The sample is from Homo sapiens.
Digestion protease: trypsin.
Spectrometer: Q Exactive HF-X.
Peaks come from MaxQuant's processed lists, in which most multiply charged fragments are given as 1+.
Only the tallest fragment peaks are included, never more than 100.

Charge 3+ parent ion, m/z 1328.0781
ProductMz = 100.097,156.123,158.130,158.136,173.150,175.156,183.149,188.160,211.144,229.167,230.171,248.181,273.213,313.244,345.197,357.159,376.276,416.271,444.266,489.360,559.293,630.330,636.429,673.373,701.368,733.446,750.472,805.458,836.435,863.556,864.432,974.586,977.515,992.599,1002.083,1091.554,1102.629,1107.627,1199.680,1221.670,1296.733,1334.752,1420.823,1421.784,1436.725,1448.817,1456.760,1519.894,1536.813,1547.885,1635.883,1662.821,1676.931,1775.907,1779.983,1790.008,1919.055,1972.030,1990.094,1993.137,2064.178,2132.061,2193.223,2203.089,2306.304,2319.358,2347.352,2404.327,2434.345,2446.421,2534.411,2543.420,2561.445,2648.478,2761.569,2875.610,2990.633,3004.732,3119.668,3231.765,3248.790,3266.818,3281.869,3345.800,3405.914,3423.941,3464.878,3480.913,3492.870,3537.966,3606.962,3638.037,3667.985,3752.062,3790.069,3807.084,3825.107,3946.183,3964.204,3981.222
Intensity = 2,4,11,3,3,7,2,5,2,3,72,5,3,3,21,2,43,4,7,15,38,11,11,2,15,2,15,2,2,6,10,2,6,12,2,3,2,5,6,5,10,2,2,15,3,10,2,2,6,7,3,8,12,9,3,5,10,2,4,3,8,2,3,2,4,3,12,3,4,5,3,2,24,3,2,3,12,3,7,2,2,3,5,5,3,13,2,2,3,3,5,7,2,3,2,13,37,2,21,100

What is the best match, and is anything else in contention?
{"[+229.1629]-DVDAAYLNK[+229.1629]VELEAK[+229.1629]VDSLNDEINFLK[+229.1629]": "99%"}

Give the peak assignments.
230.171 intact tag; 376.276 y1; 559.293 b3; 2561.445 b17; 345.197 b1; 489.360 y2; 701.368 b5; 750.472 y4; 1421.784 y10; 3423.941 y24; 1676.931 b11; 2347.352 b15; 2990.633 b21; 992.599 y6; 636.429 y3; 630.330 b4; 1448.817 b9; 1919.055 b13; 864.432 b6; 2064.178 y14; 1547.885 b10; 444.266 b2; 3638.037 y26; 3119.668 b22; 863.556 y5; 977.515 b7; 1536.813 y11; 1790.008 b12; 2446.421 b16; 3281.869 y22; 1221.670 y8; 3606.962 b26; 1107.627 y7; 416.271 a2; 1990.094 b14; 2306.304 y16; 2319.358 a15; 1635.883 y12; 1091.554 b8; 1993.137 y13; 3405.914 y24-H2O; 2648.478 b18; 2534.411 y18; 2193.223 y15; 2875.610 b20; 673.373 a5; 836.435 a6; 2761.569 b19; 974.586 y6-H2O; 1334.752 y9; 1519.894 a10; 733.446 y4-NH3; 2543.420 b17-H2O; 1420.823 a9

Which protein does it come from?
Keratin, type II cytoskeletal 4 (KRT4, P19013), residues 247 to 273.

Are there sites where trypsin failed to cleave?
No cut occurred after K9 and K15, so the count is 2.

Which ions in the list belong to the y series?
y1, y2, y3, y4, y5, y6, y7, y8, y9, y10, y11, y12, y13, y14, y15, y16, y18, y22, y24 and y26.

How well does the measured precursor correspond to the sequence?
+0.1 ppm, based on a calculated m/z of 1328.0780.